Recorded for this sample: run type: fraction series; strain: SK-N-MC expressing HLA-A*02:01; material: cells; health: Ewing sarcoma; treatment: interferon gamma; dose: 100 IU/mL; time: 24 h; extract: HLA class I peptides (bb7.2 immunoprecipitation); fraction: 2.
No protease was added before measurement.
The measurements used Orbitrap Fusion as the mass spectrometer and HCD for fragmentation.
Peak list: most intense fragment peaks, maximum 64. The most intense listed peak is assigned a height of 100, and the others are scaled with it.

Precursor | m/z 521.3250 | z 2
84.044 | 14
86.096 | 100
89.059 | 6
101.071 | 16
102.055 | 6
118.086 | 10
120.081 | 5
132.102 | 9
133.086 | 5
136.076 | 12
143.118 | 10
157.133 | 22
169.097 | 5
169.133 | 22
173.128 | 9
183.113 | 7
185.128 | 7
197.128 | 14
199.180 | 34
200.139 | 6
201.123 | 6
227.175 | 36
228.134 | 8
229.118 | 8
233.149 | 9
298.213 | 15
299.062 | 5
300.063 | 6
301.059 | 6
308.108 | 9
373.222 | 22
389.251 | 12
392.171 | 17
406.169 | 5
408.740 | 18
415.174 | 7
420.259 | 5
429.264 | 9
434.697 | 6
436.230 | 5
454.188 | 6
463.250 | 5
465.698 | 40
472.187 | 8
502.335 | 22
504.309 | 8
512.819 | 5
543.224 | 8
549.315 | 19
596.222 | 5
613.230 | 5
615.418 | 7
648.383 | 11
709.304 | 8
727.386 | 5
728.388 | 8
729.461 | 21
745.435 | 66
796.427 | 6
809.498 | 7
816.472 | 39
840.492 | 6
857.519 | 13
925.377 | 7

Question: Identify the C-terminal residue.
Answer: Leucine or isoleucine (L/I)

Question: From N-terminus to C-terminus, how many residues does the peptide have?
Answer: The peptide is 9 residues long.

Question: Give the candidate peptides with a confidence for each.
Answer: ALQNLLRTL, probability 99%

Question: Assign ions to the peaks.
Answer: imm. Q-NH3 at 84.044 | imm. L/I at 86.096 | imm. Q at 101.071 | y1 at 132.102 | a2 at 157.133 | b2 at 185.128 | y2 at 233.149 | y3 at 389.251 | y7-H2O++ at 420.259 | y7++ at 429.264 | y4 at 502.335 | y5 at 615.418 | y6 at 729.461 | b7 at 809.498 | y7-NH3 at 840.492 | y7 at 857.519

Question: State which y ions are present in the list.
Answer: y1, y2, y3, y4, y5, y6 and y7.

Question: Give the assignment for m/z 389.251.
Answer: What appears at m/z 389.251 is y3, namely the last 3 residues (RTL), charge 1+.

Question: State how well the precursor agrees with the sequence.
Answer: Against the calculated m/z of 521.3244, the error is +1.2 ppm.